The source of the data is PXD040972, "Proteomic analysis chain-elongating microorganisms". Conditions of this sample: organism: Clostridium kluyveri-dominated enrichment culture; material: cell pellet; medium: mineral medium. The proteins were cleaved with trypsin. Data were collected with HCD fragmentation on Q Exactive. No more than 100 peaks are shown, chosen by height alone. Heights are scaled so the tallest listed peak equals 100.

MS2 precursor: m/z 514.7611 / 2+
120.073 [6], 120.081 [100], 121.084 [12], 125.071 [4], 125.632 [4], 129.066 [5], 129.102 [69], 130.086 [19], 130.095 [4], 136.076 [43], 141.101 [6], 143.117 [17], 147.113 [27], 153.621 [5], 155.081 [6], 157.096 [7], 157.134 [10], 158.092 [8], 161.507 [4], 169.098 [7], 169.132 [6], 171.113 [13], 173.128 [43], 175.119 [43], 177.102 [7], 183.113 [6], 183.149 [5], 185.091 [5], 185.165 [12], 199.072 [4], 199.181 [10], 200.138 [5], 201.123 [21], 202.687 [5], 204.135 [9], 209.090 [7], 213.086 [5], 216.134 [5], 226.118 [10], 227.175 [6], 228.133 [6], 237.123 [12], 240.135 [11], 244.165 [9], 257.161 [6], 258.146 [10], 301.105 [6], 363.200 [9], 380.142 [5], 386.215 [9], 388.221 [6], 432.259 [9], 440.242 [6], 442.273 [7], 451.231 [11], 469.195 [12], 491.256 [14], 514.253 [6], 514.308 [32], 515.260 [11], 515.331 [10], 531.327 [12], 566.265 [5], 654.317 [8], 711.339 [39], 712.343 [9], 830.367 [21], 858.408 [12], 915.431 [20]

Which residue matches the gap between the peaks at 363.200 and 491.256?
The residue matching the gap of 128.056 is glutamine (Q), residue mass 128.059.

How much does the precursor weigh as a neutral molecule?
M = (m/z − 1.00728) × 2 = 1027.508 Da.

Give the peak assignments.
175.12 y1 +R, 363.20 y3 +TS, 491.26 y4 +Q, 654.32 y5 +Y, 711.34 y6 +G, 858.41 y7 +F, 915.43 y8 +G, 171.11 b2 +LG, 158.09 y1-NH3, 237.12 y4-H2O^2, 143.12 a2, 120.08 imm(F), 136.08 imm(Y), 121.08 imm(F)+i, 712.34 y6+i

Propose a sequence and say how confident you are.
LGFGYQTSR
How sure: almost certain

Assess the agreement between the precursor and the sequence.
We calculate m/z 514.7616, so the error is -1.0 ppm.

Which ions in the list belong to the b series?
b2.

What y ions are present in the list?
y1, y3, y4, y5, y6, y7 and y8.

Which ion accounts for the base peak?
For m/z 120.081, the assignment is imm(F): the immonium ion of phenylalanine.